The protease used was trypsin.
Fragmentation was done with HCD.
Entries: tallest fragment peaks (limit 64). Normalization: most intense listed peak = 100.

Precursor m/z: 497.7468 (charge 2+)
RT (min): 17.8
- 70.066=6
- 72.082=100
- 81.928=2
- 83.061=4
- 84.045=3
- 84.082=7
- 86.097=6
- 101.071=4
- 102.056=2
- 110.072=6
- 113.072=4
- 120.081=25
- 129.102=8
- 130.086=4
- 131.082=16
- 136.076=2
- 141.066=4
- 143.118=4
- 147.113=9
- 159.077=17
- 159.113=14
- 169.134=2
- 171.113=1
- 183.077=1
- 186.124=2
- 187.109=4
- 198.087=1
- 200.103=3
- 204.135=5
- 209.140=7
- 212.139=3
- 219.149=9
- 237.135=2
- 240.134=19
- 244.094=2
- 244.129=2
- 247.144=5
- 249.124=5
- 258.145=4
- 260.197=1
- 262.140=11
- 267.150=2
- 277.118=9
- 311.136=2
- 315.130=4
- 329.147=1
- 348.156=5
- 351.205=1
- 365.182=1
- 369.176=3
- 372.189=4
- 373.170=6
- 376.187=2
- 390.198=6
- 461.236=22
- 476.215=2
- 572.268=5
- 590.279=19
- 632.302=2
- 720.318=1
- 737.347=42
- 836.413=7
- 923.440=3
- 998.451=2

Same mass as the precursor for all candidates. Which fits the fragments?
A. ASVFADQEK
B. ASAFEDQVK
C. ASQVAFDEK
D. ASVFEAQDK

ASVFEAQDK, listed as D. Matched fragment ions of the b and y series: 8 for A, 4 for B, 4 for C and 11 for D.

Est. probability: 99%
Fragment ions: 147.113 = y(1); 262.140 = y(2); 390.198 = y(3); 461.236 = y(4); 590.279 = y(5); 737.347 = y(6); 369.176 = y(6) 2+; 836.413 = y(7); 923.440 = y(8); 159.077 = b(2); 258.145 = b(3); 129.102 = y(1)-H2O; 130.086 = y(1)-NH3; 244.129 = y(2)-H2O; 372.189 = y(3)-H2O; 373.170 = y(3)-NH3; 572.268 = y(5)-H2O; 720.318 = y(6)-NH3; 141.066 = b(2)-H2O; 240.134 = b(3)-H2O; 131.082 = a(2); 159.113 = int. SV-CO; 187.109 = int. SV; 200.103 = int. AQ; 219.149 = int. VF-CO; 244.094 = int. QD; 247.144 = int. VF; 249.124 = int. FE-CO; 277.118 = int. FE; 311.136 = int. EAQ-H2O; 315.130 = int. AQD; 329.147 = int. EAQ; 348.156 = int. FEA; 376.187 = int. VFE; 476.215 = int. FEAQ; 72.082 = imm V; 84.045 = imm E-H2O; 84.082 = imm K-NH3; 101.071 = imm Q; 102.056 = imm E; 120.081 = imm F